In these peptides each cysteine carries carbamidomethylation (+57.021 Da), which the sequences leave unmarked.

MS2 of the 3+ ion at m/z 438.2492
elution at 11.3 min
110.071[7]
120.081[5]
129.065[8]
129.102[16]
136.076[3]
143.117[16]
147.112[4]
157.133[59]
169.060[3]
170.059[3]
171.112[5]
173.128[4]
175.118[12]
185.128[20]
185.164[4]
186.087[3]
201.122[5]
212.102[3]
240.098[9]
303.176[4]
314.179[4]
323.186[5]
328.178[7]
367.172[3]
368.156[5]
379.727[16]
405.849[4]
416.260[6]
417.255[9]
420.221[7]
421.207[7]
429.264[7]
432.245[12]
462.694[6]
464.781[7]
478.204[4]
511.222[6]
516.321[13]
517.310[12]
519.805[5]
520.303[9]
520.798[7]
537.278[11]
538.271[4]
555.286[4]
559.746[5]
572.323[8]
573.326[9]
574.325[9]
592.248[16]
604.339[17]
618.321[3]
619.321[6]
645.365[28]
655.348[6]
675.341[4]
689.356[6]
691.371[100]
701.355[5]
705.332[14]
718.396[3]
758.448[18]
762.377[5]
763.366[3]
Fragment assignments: 645.37 (y5) | 758.45 (y6) | 379.73 (y6++) | 516.32 (y4) | 432.25 (prec-H2O+++) | 175.12 (y1) | 537.28 (b5-H2O) | 240.10 (b2-NH3) | 417.26 (y3) | 429.26 (y7++) | 464.78 (y8++) | 368.16 (b3-NH3) | 519.81 (y9-H2O++) | 323.19 (y5++) | 555.29 (b5) | 314.18 (y5-H2O++) | 367.17 (b3-H2O)
Likeliest peptide: QQQAVIEVNKR - 0.99
Elemental formula: C55H97N19O18 | Theoretical neutral mass: 1311.7259 Da | Mass error: -0.1 ppm | Backbone bonds with an ion: 7 of 10 | Observed mass: 1311.726 Da | Cleavage: one end was not made by the enzyme | Residues whose order the peaks leave open: N9-K10

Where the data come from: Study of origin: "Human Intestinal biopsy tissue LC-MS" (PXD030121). Organism of origin: Homo sapiens. The sample: material: colon biopsy tissue; clinical group: severe ulcerative colitis; treatment: none (no infliximab history). For digestion, trypsin was used. Note that the data were acquired on Orbitrap Exploris 480 with HCD fragmentation.